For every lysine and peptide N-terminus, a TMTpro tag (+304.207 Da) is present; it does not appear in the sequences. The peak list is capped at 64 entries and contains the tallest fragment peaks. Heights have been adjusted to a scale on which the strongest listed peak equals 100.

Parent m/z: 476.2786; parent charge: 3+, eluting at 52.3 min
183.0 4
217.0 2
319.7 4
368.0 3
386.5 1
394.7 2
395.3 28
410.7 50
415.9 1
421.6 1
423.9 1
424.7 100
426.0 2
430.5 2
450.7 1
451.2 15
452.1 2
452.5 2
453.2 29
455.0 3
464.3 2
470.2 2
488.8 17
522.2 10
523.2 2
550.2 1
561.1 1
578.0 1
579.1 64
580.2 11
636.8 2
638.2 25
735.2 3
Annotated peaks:
m/z 319.7: b3 2+
m/z 368.0: b4 2+
m/z 395.3: y5 2+
m/z 424.7: b5 2+
m/z 451.2: y1
m/z 452.1: y1 iso1
m/z 453.2: b6 2+
m/z 488.8: b7 2+
m/z 522.2: y2
m/z 523.2: y2 iso1
m/z 579.1: y3
m/z 580.2: y3 iso1
m/z 638.2: b3
m/z 735.2: b4
Leading candidate: EGM(ox)PIGAK
ID confidence: high, 99%
Chemical formula: C50[13C]14H109N11[15N]4O18S
Monoisotopic mass: 1425.8147 Da
Share of listed intensity explained: 79%
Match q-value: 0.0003
Precursor neutral mass: 1425.814 Da
Residues the ladder does not order: E1-M3

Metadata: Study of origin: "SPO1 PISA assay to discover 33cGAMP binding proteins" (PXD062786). Sample from Bacillus phage SPO1. Sample details: material: phage-infected cell lysate; extract: soluble protein after heat treatment (PISA); multiplexed conditions: buffer control, 3′3′-cGAMP 200 µM, 3′3′-cGG 200 µM; heat gradient 48–58 °C. Digestion: trypsin. Fragment spectra were generated by CID and measured on Orbitrap Eclipse. The fragment scans are low resolution (about ±0.5 m/z).